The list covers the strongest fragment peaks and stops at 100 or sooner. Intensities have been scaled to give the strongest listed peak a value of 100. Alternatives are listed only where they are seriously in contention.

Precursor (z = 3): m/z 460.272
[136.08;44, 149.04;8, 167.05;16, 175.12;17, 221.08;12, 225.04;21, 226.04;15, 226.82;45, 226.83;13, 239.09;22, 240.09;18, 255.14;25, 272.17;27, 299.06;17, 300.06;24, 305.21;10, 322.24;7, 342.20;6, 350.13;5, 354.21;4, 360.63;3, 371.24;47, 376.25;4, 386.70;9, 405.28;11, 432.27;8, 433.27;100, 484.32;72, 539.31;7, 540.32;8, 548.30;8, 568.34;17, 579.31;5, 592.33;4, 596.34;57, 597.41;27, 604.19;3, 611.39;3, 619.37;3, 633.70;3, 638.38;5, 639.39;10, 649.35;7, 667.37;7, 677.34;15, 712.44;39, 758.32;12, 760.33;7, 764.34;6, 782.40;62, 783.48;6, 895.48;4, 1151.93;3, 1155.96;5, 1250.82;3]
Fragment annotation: 136.08 (Y immonium), 175.12 (y1), 255.14 (y2-NH3), 272.17 (y2), 305.21 (cleaved tag), 342.20 (DII internal), 350.13 (YAD internal), 354.21 (y3-NH3), 371.24 (y3), 405.28 (a1), 433.27 (b1), 484.32 (y4), 568.34 (a2), 579.31 (b2-NH3), 596.34 (b2), 597.41 (y5), 667.37 (b3), 712.44 (y6), 782.40 (b4), 783.48 (y7), 895.48 (b5)
Rank 1: (+304.21)-QYADIIVPR, very strong, 99%
PTMs: a TMTpro tag on the N-terminus
Elemental formula: C57[13C]7H104N14[15N]2O17
Calculated monoisotopic mass: 1377.7941 Da
Share of listed intensity explained: 63%
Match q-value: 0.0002
Neutral mass: 1377.794 Da
Order not shown by the fragments: none

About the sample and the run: For digestion, trypsin was used. Data were collected on Orbitrap Fusion Lumos.